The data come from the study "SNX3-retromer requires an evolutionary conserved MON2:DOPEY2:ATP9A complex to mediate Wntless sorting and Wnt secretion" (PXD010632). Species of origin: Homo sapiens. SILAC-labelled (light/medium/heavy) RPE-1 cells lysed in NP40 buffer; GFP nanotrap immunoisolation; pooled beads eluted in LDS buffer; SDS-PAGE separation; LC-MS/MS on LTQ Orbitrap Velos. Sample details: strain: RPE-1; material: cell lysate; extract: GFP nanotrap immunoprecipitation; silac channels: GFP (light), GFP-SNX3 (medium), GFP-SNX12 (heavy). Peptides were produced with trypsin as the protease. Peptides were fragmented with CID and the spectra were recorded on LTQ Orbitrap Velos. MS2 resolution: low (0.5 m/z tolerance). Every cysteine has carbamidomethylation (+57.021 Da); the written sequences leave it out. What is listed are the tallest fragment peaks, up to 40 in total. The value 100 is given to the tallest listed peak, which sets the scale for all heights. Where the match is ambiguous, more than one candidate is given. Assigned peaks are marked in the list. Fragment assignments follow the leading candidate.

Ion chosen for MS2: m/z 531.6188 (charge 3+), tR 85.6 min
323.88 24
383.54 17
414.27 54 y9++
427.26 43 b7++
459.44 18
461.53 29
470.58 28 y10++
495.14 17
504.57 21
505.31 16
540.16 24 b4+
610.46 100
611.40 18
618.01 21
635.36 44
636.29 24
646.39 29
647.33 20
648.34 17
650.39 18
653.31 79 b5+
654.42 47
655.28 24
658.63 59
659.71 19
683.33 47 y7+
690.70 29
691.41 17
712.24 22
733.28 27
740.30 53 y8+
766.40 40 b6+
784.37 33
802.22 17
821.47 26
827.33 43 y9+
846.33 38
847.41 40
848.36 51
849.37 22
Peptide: R(+10)EPFLLSGGDDGALK(+8) (medium, 75%)
Precursor neutral mass: 1591.835 Da